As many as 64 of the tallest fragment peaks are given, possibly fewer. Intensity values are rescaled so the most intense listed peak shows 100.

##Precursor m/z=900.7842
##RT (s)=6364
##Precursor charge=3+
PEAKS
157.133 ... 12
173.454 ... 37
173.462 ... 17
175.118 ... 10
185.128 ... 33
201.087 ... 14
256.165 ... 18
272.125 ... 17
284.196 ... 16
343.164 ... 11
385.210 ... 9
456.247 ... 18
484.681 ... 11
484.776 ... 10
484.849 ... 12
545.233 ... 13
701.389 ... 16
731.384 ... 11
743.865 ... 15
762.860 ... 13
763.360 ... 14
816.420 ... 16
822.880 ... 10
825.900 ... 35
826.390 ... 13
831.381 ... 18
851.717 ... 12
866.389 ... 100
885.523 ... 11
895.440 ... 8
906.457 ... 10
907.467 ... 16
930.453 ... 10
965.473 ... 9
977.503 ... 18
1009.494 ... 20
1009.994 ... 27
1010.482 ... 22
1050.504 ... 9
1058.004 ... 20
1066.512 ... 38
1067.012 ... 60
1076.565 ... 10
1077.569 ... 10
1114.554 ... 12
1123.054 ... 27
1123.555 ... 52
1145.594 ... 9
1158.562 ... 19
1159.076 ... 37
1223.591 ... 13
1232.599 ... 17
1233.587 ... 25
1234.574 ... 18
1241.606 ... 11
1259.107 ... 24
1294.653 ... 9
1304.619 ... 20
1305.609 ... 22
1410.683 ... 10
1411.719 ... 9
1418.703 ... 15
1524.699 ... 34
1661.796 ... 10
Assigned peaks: y1 +R 175.118, y7 731.384, y9 +SF 965.473, y11 +EF 1241.606, y14 +PGE 1524.699, y14(2+) 762.860, y15 +H 1661.796, y15(2+) 831.381, y17(2+) +VV 930.453, y19(2+) +GT 1009.494, y20(2+) +N 1066.512, y21(2+) +L 1123.054, y22(2+) +A 1158.562, b2 +LA 185.128, b3 +A 256.165, b4 +E 385.210, b5 +A 456.247, y11-H2O 1223.591, y15-NH3(2+) 822.880, y20-NH3(2+) 1058.004, y21-NH3(2+) 1114.554, a2 157.133, int. AAE 272.125, int. AAEA 343.164, y14(2+) iso1 763.360, y19(2+) iso1 1009.994, y20(2+) iso1 1067.012, y21(2+) iso1 1123.555
Top candidate: LAAEALNGTVVHPGEEFSFNSAVGQR, very strong, 99%
PTMs: none | Theoretical neutral mass: 2699.3303 Da | Precursor error: +0.2 ppm | Matched intensity: 46% | Order taken from the database: L1-A2, G8-T9, P13-E15, E16-F17, S18-F19, N20-Q25

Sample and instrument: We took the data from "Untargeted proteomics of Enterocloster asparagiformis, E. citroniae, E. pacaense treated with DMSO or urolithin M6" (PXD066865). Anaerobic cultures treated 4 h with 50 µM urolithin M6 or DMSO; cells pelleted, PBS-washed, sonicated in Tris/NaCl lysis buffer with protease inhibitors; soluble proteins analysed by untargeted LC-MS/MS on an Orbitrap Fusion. Protease: trypsin. Acquisition instrument: Orbitrap Fusion.